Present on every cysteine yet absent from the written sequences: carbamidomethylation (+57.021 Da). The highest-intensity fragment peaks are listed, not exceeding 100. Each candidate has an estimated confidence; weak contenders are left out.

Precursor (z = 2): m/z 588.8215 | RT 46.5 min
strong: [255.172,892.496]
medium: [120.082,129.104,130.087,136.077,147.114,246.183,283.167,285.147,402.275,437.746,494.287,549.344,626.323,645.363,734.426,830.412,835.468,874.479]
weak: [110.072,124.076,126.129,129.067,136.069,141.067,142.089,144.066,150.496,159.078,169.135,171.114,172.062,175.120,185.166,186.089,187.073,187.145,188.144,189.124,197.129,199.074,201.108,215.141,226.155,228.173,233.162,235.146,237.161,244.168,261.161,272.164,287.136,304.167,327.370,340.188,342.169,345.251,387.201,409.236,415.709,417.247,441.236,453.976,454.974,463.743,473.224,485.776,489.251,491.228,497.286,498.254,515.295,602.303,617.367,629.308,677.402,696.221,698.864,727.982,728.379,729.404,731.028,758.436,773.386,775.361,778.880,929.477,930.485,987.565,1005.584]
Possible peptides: {"[Acetyl]-ELGTGQFGVVK": 0.99}
Error: +8.3 ppm
Matched intensity: 58%
Bond coverage: 10 of 10
From protein: Tyrosine-protein kinase BTK (BTK, Q06187)
Location: 407-417
Taxon: Homo sapiens
Matched peaks: 120.082 (immonium F), 129.104 (y1-H2O+), 130.087 (y1-NH3+), 141.067 (GT-H2O internal), 144.066 (a1+), 147.114 (y1+), 159.078 (GT internal), 171.114 (LG internal), 172.062 (b1+), 186.089 (GQ internal), 228.173 (y2-H2O+), 246.183 (y2+), 272.164 (LGT internal), 285.147 (b2+), 287.136 (TGQ internal), 304.167 (FGV internal), 342.169 (b3+), 345.251 (y3+), 402.275 (y4+), 409.236 (y8-H2O++), 437.746 (y9-H2O++), 494.287 (y10-H2O++), 549.344 (y5+), 677.402 (y6+), 734.426 (y7+), 775.361 (b7+), 835.468 (y8+), 874.479 (y9-H2O+), 892.496 (y9+), 987.565 (y10-H2O+), 1005.584 (y10+)

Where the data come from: Sample origin: Homo sapiens. Proteolysis was carried out with trypsin. For these spectra the fragmentation method was HCD.